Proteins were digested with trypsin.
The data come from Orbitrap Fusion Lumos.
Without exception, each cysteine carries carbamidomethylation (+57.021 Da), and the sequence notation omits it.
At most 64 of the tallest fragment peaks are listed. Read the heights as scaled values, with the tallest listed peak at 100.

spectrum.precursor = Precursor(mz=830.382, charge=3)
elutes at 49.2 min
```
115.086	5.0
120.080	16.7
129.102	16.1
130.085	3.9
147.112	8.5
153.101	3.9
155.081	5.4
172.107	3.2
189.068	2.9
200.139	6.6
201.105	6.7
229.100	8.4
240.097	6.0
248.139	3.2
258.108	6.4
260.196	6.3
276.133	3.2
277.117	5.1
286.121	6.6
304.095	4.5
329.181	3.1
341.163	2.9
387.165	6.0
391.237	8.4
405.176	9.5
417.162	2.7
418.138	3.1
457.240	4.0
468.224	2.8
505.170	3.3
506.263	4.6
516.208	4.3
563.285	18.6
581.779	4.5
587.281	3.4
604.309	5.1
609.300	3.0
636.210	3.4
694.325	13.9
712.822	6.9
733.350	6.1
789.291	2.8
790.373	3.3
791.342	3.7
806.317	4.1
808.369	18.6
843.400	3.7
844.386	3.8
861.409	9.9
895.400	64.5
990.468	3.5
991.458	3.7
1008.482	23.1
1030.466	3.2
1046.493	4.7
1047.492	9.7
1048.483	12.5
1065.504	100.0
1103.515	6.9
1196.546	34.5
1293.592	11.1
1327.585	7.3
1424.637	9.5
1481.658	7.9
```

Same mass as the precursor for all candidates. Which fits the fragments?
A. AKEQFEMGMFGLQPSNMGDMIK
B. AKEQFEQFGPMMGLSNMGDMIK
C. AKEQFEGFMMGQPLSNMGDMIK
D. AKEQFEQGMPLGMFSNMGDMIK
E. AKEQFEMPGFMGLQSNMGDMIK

B (AKEQFEQFGPMMGLSNMGDMIK).

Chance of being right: 0.99
Peak identities: {"1065.504": "b9+", "895.400": "y8+", "1196.546": "y11+", "1008.482": "b8+", "563.285": "y5+", "808.369": "y7+", "120.080": "F immonium", "129.102": "y1-H2O+", "694.325": "y6+", "1293.592": "b11+", "861.409": "b7+", "1047.492": "b9-H2O+", "405.176": "internal-EQF", "1424.637": "b12+", "147.112": "y1+", "391.237": "y3+", "229.100": "internal-PM", "1481.658": "b13+", "1327.585": "y12+", "712.822": "b12++", "201.105": "internal-PM-CO", "200.139": "b2+", "286.121": "internal-GPM", "258.108": "internal-EQ", "260.196": "y2+", "733.350": "b6+", "240.097": "internal-EQ-H2O", "387.165": "internal-EQF-H2O", "155.081": "internal-GP", "604.309": "b5+", "277.117": "internal-FE", "506.263": "y4+", "581.779": "b10++", "304.095": "internal-MGD", "457.240": "b4+", "130.085": "y1-NH3+", "844.386": "b7-NH3+", "843.400": "b7-H2O+", "791.342": "y7-NH3+", "991.458": "b8-NH3+", "990.468": "b8-H2O+", "587.281": "b5-NH3+", "248.139": "internal-QF-CO", "276.133": "internal-QF", "329.181": "b3+", "418.138": "internal-NMGD", "189.068": "internal-MG", "417.162": "internal-GPMM"}